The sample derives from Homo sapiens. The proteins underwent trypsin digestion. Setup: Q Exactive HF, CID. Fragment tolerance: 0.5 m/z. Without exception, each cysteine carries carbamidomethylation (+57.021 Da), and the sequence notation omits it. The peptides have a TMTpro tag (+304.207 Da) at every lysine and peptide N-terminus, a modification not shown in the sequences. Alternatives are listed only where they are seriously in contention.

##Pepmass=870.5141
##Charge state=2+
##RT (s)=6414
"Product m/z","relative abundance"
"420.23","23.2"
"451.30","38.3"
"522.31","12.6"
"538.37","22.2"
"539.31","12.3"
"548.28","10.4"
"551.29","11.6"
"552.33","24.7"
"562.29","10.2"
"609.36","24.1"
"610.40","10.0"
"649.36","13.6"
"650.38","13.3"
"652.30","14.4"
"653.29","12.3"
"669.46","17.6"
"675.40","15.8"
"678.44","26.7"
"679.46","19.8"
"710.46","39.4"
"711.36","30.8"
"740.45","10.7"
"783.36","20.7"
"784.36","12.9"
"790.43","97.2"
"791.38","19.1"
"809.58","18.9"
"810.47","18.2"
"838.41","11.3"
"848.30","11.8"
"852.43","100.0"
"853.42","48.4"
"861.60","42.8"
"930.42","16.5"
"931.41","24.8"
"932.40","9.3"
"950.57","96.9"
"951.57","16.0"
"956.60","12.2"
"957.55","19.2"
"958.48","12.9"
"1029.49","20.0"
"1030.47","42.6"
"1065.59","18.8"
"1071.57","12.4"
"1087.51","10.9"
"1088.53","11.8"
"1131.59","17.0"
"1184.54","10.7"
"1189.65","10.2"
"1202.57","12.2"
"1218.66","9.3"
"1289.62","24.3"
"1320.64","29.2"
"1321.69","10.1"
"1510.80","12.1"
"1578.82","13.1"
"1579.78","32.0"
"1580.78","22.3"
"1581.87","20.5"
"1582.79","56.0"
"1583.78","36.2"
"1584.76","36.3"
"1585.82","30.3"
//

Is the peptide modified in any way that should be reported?
No, none to report.

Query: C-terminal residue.
K (lysine).

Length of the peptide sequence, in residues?
10 amino acid residues.

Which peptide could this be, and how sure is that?
1) EQIDPALFAK: 99%

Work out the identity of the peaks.
790.43: b4, 950.57: y6, 861.60: p-H2O(2+), 451.30: y1, 1289.62: b9, 791.38: b4 isotope, 1065.59: y7, 669.46: y3, 951.57: y6 isotope, 675.40: b3, 522.31: y2, 1071.57: b7, 562.29: b2, 1218.66: b8

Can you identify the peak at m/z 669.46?
The peak at m/z 669.46 belongs to y3, i.e. the last 3 residues (FAK), charge 1+.

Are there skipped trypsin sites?
Missed cleavages: none.

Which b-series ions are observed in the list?
b2, b3, b4, b7, b8 and b9.